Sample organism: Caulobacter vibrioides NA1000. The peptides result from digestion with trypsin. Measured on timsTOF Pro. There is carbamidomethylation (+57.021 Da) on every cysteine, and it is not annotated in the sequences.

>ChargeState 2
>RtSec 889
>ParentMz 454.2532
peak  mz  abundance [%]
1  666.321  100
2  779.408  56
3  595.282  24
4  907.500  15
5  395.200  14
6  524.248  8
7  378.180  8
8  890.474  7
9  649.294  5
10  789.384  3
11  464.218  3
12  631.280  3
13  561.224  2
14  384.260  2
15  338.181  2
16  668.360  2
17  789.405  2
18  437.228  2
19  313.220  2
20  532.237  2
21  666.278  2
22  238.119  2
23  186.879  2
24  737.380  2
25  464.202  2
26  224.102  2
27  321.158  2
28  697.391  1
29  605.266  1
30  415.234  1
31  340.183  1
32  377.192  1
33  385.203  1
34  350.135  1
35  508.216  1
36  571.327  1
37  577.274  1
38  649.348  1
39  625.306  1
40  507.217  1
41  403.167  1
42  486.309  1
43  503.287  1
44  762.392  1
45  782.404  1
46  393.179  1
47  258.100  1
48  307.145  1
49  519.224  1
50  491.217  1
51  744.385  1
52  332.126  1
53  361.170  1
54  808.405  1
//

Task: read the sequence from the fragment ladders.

The precursor m/z of 454.2532 at charge 2+ translates to a neutral mass of 906.492 Da.

y ladder, read from the C-terminal end, beginning with water plus a proton (19.018):
y2 338.181: +319.163 = tentatively R + Y, order unknown
y3 395.200: +57.019 = G
y4 524.248: +129.048 = E
y5 595.282: +71.034 = A
y6 666.321: +71.039 = A
y7 779.408: +113.087 = L/I
Subtract the last y ion from the whole peptide (MH+): 128.09 = K

Stepping through the b ions from the N-terminus, beginning from a proton (1.007):
b ion 313.220: +312.213 = possibly R + R
b ion 384.260: +71.040 = A

What the steps support is KLAAEG[gap 319.163]; they leave the rest open. Mass does not tell L from I, so L stands for either.

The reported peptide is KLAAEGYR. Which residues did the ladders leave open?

YR accounts for the 319.163 gap (calc. 319.164).
The peptide's calculated mass is 906.492 Da.

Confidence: near certain
Fragment ions:
y2 +YR	338.181
y3 +G	395.200
y4 +E	524.248
y5 +A	595.282
y6 +A	666.321
y7 +L	779.408
b3 +KLA	313.220
b4 +A	384.260
y2-NH3	321.158
y3-H2O	377.192
y3-NH3	378.180
y4-NH3	507.217
y5-H2O	577.274
y6-NH3	649.294
y7-NH3	762.392
p	907.500
internal EGY-H2O	332.126
internal EGY	350.135